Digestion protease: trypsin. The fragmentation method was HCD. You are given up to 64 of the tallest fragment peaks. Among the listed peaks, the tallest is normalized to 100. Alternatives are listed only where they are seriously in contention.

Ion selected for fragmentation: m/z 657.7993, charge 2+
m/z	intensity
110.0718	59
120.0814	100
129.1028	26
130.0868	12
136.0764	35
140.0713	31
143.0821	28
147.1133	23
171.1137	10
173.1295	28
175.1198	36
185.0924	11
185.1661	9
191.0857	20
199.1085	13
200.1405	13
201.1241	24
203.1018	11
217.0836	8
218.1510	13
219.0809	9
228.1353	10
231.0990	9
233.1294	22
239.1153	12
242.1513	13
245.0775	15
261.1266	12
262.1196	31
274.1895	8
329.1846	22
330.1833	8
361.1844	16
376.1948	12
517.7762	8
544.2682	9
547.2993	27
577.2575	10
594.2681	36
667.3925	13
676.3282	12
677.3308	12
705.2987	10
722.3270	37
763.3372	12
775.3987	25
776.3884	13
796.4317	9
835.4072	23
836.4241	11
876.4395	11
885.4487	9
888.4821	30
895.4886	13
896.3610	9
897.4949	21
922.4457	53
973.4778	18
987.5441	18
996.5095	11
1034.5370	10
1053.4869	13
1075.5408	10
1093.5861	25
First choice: GGFMSLQSMGSGR
How sure: 0.99
Close rivals: n/a
Mods: none
Mass error: -1.2 ppm
Explained intensity: 28%
Backbone bonds with an ion: 7 of 12
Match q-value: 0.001
Assignments: 120.0814 (F immonium); 922.4457 (y9); 722.3270 (y7); 594.2681 (y6); 175.1198 (y1); 262.1196 (b3); 835.4072 (y8); 1053.4869 (y10); 376.1948 (y4); 705.2987 (y7-NH3)
Probable second peptide in the scan: SIQVIVVTDGER (2+, m/z 658.36): 201.1241 (b2); 329.1846 (b3); 361.1844 (y3); 577.2575 (y5); 676.3282 (y6); 775.3987 (y7); 888.4821 (y8); 987.5441 (y9)